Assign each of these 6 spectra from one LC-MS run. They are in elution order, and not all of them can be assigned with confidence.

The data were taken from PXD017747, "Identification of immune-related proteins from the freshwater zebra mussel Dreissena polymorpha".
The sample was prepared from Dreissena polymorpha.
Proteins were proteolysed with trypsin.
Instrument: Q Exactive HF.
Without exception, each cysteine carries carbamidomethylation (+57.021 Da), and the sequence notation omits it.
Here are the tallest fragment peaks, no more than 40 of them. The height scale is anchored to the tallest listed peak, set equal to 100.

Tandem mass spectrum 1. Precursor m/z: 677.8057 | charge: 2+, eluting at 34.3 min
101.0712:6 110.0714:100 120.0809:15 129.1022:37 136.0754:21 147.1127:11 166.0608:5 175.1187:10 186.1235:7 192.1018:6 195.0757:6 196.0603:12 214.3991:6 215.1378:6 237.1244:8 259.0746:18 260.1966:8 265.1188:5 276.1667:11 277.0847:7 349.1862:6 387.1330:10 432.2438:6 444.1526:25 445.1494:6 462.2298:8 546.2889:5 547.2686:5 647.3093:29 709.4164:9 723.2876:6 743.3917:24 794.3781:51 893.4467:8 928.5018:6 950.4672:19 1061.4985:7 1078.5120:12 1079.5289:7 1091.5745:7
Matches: unassigned

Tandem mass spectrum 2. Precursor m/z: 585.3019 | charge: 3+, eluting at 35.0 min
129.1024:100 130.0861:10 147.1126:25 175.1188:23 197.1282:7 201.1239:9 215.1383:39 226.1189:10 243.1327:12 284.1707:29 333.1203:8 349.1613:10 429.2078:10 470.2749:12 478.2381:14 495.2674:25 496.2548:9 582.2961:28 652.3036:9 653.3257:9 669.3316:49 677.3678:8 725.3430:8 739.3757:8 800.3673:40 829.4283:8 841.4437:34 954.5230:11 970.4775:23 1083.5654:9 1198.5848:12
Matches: {"IQ[Deamidated]ANKDLGIMSSPNHK": "95%"}
PTMs: deamidation on Q2
Peak assignments: 129.1024 is y1-H2O+ | 130.0861 is y1-NH3+ | 147.1126 is y1+ | 215.1383 is a2+ | 243.1327 is b2+ | 284.1707 is y2+ | 349.1613 is int PNH | 429.2078 is int ANKD | 478.2381 is y4-NH3+ | 495.2674 is y4+ | 582.2961 is y5+ | 652.3036 is y6-NH3+ | 653.3257 is b6-H2O+ | 669.3316 is y6+ | 800.3673 is y7+ | 841.4437 is b8+ | 954.5230 is b9+ | 970.4775 is y9+ | 1083.5654 is y10+ | 1198.5848 is y11+

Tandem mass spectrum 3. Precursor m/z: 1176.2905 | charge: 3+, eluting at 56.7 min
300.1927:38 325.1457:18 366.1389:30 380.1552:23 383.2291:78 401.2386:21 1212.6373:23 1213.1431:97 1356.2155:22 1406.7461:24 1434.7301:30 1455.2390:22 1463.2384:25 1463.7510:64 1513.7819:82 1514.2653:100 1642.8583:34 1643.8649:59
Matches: {"TVVTVTGGTGTQPVQTGTPDRTVVTVTGGTGTQPVR as its M+1 isotope": "90%"}
PTMs: none
Peak assignments: 300.1927 is b3+ | 383.2291 is b4-H2O+ | 401.2386 is b4+ | 1212.6373 is y24++ | 1213.1431 is y24++ 13C | 1356.2155 is b28++ | 1434.7301 is y29++ | 1455.2390 is b31-NH3++ | 1463.2384 is y30++ | 1463.7510 is b31++ | 1513.7819 is y31++ | 1514.2653 is b32++

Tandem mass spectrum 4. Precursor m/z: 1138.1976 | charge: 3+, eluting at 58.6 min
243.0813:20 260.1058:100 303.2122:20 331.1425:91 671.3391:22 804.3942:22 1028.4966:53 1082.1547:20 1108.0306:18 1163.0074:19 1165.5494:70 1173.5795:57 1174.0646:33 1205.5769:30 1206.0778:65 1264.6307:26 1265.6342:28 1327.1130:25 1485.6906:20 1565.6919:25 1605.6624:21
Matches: {"MQALGMQGGQPVSQN[Deamidated]LM[Oxidation]CSIVHSHMSQSPVR": "55%", "MQALGMQGGQPVSQ[Deamidated]NLM[Oxidation]CSIVHSHMSQSPVR": "15%", "MQALGMQGGQ[Deamidated]PVSQNLM[Oxidation]CSIVHSHMSQSPVR": "15%"}
Peak assignments (top candidate): 243.0813 is b2-NH3+ | 260.1058 is b2+ | 331.1425 is b3+ | 804.3942 is y7+ | 1028.4966 is y9+ | 1165.5494 is y10+ | 1174.0646 is y21-CH4SO++ | 1206.0778 is y21++ | 1264.6307 is y11+ | 1265.6342 is y11+ 13C | 1327.1130 is y24++

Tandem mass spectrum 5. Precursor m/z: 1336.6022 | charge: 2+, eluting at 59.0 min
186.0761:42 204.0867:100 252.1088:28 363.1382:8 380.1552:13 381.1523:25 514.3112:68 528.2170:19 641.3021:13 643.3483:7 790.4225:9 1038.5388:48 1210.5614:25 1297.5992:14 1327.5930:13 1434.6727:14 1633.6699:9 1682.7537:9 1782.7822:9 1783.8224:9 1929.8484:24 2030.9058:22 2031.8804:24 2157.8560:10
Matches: {"HNEFLTFTCSHSGDTFFEPNKR as its M+1 isotope": "99%"}
PTMs: only the fixed ones
Peak assignments: 252.1088 is b2+ | 363.1382 is b3-H2O+ | 381.1523 is b3+ | 514.3112 is y4+ | 528.2170 is b4+ | 641.3021 is b5+ | 643.3483 is y5+ | 790.4225 is y6+ | 1038.5388 is y8+ | 1210.5614 is y10+ | 1297.5992 is y11+ | 1327.5930 is precursor-NH3++ | 1434.6727 is y12+ | 1633.6699 is b14+ | 1782.7822 is y15+ | 1929.8484 is y16+ | 2030.9058 is y17+ | 2157.8560 is b18+

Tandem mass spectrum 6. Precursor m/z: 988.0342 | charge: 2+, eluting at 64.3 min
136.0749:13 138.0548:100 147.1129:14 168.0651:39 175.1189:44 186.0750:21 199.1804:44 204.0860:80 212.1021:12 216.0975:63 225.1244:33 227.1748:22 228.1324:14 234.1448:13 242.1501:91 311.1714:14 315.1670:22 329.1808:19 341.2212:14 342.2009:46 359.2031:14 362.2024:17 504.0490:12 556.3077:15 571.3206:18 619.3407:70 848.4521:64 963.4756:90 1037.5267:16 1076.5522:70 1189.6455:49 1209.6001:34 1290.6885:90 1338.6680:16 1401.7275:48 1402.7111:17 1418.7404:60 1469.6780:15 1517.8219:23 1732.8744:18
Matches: {"LQSQVQTLIDTQGSLQSK as its M+1 isotope": "99%"}
PTMs: none
Peak assignments: 147.1129 is y1+ | 199.1804 is int LI-CO | 216.0975 is int QS | 225.1244 is b2-NH3+ | 227.1748 is int LI | 228.1324 is int QV | 234.1448 is y2+ | 242.1501 is b2+ | 311.1714 is b3-H2O+ | 315.1670 is int SQV | 329.1808 is b3+ | 342.2009 is int LID | 362.2024 is y3+ | 556.3077 is b5+ | 619.3407 is y6+ | 848.4521 is y8+ | 963.4756 is y9+ | 1076.5522 is y10+ | 1189.6455 is y11+ | 1290.6885 is y12+ | 1401.7275 is y13-NH3+ | 1418.7404 is y13+ | 1517.8219 is y14+